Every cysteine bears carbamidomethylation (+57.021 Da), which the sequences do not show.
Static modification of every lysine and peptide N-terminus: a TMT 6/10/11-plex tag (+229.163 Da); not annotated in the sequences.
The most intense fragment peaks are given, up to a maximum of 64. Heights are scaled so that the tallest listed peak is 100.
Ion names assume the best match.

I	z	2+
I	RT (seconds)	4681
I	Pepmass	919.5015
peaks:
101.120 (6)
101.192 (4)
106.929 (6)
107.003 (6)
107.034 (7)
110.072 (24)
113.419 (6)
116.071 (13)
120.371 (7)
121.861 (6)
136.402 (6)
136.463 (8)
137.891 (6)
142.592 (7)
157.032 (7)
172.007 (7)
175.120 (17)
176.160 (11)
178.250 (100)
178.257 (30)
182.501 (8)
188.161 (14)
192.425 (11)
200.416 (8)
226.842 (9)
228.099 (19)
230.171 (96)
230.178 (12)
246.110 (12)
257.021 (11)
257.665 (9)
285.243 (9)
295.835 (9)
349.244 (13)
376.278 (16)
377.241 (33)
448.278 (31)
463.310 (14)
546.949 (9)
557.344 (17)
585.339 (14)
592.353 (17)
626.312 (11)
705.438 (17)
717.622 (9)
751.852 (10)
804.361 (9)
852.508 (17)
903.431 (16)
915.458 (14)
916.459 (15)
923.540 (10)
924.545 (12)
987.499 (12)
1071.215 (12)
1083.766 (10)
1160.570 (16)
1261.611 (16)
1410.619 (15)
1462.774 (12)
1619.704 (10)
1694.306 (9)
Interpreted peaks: {"y1": 376.278, "y2": 463.310, "y3": 592.353, "y4": 705.438, "y5": 852.508, "y6": 923.540, "b1": 377.241, "b2": 448.278, "b3": 585.339, "b6": 915.458, "a1": 349.244, "a3": 557.344, "immonium H": 110.072, "intact tag": 230.171, "b6 M+1": 916.459}
Top hit: FAHSNEAFLESK
Certainty: 0.99
PTMs: only the fixed ones
Elemental formula: C78[13C]8H130N18[15N]2O24
Calculated monoisotopic mass: 1836.9776 Da
Mass error: +5.9 ppm
Bond coverage: 9 of 11
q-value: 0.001
Source protein: ABC transporter related (Dhaf_2528, B8FUE1)
Species: Desulfitobacterium hafniense
Observed mass: 1836.988 Da
Residues whose order the peaks leave open: S4-E6

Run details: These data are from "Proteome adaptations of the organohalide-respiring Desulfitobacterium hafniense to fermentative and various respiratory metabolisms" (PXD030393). This sample is of Desulfitobacterium hafniense DCB-2 origin. Sample details: strain: DCB-2; material: cells; extract: OFF-Gel peptide fraction; fraction: 05. For digestion, trypsin was used. Instrument: Orbitrap Fusion Lumos (fragmentation by HCD).